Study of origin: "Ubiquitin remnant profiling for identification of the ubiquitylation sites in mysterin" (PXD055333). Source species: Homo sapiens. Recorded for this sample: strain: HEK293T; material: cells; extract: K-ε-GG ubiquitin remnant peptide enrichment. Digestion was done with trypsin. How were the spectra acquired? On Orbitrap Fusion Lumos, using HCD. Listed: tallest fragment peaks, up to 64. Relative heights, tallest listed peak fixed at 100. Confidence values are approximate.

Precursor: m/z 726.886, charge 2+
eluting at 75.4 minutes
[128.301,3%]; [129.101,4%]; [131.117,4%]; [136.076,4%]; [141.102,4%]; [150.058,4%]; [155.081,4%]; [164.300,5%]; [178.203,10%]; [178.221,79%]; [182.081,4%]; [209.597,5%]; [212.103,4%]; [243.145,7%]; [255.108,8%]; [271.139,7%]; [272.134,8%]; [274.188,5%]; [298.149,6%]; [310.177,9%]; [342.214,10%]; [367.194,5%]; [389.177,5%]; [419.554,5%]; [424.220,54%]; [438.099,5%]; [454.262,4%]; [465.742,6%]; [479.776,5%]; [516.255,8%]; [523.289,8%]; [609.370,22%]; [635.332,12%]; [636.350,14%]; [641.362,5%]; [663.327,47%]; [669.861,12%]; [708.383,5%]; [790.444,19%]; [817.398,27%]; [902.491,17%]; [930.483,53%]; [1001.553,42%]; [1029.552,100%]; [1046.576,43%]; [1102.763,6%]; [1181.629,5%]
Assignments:
  182.081 y1 +Y
  424.220 y2 +K[+114.0429]
  523.289 y3 +V
  790.444 y6 +PGL
  1181.629 y9 +PFF
  272.134 b2 +DR
  516.255 b4 +PF
  663.327 b5 +F
  817.398 b7 +PG
  930.483 b8 +L
  465.742 b8^2
  1029.552 b9 +V
  636.350 b10^2 +K[+114.0429]
  255.108 b2-NH3
  635.332 a5
  902.491 a8
  1001.553 a9
  155.081 internal PG
  342.214 internal VK[+114.0429]
  609.370 internal PGLVK[+114.0429]
  136.076 immonium Y
Likeliest peptide: DRPFFPGLVK[+114.0429]Y, very strong
Monoisotopic mass: 1451.7561 Da
Intensity explained: 65%
Bond coverage: 7 of 10
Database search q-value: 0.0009
Measured neutral mass: 1451.757 Da
Specificity: one end was not made by the enzyme